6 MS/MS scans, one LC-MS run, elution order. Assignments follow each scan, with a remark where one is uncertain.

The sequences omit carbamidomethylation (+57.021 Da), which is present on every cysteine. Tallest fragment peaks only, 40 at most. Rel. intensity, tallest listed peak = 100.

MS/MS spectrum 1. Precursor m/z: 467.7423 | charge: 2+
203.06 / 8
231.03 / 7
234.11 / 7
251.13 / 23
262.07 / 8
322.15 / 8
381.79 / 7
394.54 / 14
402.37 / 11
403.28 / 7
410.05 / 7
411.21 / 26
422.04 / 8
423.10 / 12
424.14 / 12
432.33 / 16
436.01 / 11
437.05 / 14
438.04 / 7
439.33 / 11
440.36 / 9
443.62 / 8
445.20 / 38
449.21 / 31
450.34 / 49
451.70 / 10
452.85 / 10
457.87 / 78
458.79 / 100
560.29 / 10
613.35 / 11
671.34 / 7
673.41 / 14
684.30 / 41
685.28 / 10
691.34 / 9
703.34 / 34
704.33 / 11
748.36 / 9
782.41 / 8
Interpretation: TCLGTQVR
Estimated probability: 40%
What each peak is: a_2 (234.11); b_2 (262.07); y_3 (402.37); b_4 (432.33); precursor-18^2+ (458.79); y_5 (560.29); y_6 (673.41)

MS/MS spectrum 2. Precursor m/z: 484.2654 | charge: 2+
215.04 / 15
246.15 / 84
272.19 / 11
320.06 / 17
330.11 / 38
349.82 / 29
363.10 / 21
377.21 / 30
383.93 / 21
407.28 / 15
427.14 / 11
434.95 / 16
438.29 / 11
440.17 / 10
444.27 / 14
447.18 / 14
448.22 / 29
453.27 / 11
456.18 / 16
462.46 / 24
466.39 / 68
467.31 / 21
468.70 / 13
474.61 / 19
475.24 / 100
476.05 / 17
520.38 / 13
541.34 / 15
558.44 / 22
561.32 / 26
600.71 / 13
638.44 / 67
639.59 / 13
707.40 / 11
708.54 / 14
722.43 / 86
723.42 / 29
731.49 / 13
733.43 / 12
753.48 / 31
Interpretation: VDDPGPVLR
Estimated probability: 65%
What each peak is: b_2 (215.04); b_3 (330.11); y_7^2+ (377.21); b_4 (427.14); y_8^2+ (434.95); a_5 (456.18); precursor-18^2+ (475.24); y_5 (541.34); y_6 (638.44); y_6 isotope (639.59); y_7 (753.48)

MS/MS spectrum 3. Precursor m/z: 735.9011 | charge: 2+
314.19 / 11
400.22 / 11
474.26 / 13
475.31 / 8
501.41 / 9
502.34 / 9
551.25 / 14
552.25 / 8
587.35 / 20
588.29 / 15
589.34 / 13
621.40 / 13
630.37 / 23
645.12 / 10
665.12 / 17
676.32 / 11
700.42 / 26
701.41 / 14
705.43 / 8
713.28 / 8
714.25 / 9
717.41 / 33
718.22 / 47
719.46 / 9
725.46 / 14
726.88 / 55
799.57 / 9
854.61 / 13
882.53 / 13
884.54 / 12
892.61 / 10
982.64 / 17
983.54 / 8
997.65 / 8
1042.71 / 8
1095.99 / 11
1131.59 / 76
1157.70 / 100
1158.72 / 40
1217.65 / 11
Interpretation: no reliable match

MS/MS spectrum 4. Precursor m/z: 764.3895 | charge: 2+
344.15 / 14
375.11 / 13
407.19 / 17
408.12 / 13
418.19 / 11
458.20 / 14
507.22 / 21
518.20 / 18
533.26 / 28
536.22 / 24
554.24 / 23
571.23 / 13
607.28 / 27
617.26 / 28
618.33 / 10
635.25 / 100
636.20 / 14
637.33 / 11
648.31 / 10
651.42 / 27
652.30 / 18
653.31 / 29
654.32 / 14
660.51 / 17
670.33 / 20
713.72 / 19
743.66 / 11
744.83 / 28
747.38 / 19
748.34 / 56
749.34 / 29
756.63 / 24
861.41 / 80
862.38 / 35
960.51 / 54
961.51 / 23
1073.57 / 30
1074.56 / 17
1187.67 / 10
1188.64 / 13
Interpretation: no peptide assigned

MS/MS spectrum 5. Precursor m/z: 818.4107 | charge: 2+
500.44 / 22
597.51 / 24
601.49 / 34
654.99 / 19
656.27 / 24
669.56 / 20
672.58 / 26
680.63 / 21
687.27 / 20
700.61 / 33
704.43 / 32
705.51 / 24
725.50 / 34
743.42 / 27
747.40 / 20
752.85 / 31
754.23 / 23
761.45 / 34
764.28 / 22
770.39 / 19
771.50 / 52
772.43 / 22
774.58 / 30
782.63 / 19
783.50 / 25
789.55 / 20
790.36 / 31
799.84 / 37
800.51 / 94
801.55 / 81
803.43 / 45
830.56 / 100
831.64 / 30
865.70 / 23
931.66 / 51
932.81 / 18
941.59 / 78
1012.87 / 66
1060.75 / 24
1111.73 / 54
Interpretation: no reliable match

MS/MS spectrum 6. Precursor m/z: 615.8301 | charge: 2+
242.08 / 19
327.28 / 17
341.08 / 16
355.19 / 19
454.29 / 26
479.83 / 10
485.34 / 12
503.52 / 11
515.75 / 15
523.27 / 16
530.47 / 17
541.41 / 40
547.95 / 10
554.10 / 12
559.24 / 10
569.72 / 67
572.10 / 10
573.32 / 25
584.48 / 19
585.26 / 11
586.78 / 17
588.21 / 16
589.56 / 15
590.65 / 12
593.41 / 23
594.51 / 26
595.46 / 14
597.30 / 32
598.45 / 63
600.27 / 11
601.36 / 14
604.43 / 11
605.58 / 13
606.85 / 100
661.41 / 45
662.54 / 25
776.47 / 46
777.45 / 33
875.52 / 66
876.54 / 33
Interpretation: no reliable match

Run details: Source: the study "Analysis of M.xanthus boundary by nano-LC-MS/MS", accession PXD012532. The biological material was derived from Myxococcus xanthus DK 1622. Proteomics of Myxococcus xanthus colony boundaries formed between wild-type DK1622 and the incompatible immunity mutant ΔMXAN_0049 on agar plates. Cells from the boundary zone are compared with cells from non-boundary interaction zones (DK1622 against DK1622 and ΔMXAN_0049 against ΔMXAN_0049), with three biological replicates each. Recorded for this sample: strain: DK1622; material: colony cells from interaction zone; medium: CTT agar (1.5%); pairing: wild type with wild type (non-boundary); genotype: wild type. Digestion was done with trypsin. Peptides were fragmented with CID and the spectra were recorded on LTQ Orbitrap Velos. Fragments were measured at unit resolution, so match them within 0.5 m/z.